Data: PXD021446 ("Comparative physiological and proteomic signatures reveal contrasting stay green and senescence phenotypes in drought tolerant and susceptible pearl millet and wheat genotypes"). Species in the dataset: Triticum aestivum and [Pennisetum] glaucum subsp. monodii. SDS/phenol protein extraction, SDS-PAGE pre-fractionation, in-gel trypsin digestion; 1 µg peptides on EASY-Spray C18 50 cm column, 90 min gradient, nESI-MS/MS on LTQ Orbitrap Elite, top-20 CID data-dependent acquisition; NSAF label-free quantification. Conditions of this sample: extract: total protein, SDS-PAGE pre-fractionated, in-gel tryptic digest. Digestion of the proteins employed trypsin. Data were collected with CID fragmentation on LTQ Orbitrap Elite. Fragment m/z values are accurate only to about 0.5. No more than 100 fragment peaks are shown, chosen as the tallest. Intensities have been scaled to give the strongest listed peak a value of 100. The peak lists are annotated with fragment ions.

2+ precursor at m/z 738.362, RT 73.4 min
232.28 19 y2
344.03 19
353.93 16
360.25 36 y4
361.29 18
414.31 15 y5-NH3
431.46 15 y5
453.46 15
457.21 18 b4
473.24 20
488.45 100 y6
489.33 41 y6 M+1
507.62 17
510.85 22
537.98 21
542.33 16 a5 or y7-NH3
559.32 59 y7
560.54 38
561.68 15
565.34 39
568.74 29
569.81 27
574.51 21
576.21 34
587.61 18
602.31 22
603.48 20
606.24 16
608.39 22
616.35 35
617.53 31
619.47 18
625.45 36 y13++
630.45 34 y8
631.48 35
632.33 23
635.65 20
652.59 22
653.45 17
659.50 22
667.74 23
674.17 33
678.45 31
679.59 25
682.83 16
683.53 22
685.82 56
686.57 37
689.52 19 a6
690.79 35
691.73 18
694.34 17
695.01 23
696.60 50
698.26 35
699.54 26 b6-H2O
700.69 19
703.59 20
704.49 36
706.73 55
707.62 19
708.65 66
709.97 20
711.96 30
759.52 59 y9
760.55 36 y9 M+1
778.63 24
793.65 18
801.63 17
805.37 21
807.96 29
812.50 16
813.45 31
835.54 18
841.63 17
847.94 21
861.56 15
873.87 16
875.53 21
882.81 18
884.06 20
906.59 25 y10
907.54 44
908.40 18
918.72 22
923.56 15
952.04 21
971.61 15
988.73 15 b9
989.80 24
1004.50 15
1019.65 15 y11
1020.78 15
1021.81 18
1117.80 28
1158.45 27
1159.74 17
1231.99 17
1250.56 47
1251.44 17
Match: LIDDLM(+15.99)EAAGAGAGR
Confidence in the match: 99%
Share of listed intensity explained: 22%; Bonds covered: 10 of 14; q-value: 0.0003; Observed mass: 1474.709 Da